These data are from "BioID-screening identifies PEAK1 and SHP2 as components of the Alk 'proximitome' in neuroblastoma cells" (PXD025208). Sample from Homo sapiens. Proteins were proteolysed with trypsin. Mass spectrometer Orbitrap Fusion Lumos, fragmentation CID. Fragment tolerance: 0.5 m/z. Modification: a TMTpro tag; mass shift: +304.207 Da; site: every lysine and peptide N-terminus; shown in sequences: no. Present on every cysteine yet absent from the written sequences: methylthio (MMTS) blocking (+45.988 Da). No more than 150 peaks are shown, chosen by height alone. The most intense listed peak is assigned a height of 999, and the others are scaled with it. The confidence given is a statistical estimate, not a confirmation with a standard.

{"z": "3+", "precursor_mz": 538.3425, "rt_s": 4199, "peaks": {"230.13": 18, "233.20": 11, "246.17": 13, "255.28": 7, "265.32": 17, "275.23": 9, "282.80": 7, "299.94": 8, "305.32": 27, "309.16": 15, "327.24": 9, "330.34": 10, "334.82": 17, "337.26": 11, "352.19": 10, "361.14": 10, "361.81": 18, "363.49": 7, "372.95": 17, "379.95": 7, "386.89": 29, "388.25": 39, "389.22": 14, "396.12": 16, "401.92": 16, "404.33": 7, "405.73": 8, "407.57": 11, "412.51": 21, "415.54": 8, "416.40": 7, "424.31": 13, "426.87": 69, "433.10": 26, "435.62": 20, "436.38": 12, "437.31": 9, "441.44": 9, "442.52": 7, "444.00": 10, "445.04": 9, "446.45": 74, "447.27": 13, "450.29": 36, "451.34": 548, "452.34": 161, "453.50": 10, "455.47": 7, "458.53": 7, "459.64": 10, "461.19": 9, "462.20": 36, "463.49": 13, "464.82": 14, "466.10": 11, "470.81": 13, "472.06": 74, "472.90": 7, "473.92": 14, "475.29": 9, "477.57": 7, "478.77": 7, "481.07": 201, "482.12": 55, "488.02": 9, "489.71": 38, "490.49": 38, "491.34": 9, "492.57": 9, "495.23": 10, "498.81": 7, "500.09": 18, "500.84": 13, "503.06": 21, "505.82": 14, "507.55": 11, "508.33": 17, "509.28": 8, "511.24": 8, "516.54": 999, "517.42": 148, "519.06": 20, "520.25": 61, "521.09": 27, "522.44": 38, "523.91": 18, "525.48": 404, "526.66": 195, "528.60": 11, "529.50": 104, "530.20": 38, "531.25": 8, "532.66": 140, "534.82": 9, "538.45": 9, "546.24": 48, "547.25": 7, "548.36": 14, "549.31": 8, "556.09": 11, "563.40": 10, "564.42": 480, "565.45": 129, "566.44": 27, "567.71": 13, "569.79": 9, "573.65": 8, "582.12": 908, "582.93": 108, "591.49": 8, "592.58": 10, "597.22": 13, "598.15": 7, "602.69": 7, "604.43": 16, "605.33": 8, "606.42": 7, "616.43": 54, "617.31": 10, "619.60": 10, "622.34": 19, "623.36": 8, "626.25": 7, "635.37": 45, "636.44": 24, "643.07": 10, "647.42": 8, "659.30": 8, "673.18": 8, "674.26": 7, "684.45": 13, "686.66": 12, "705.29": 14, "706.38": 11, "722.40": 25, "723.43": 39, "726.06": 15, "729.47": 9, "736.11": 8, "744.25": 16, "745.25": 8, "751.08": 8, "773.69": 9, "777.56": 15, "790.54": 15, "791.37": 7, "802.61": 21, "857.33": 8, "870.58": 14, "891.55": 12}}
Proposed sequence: SVISVTSALK
Assignment confidence: very high
Alternatives: none
Mods: only the fixed ones
Molecular formula: C60[13C]14H131N13[15N]4O21
Theoretical neutral mass: 1612.0057 Da
Precursor error: +0.0 ppm
Share of listed intensity explained: 62%
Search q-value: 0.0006
Source protein: Serine/threonine-protein kinase Nek1 (NEK1, Q96PY6)
Measured neutral mass: 1612.006 Da
Order taken from the database: S1-V5
Ions assigned: {"412.51": "y5++", "446.45": "b6++", "451.34": "y1", "452.34": "y1 isotope", "481.07": "b7-H2O++", "516.54": "b8-H2O++", "525.48": "b8++", "532.66": "precursor-H2O+++", "564.42": "y2", "565.45": "y2 isotope", "582.12": "b9++", "635.37": "y3", "636.44": "y3 isotope", "722.40": "y4"}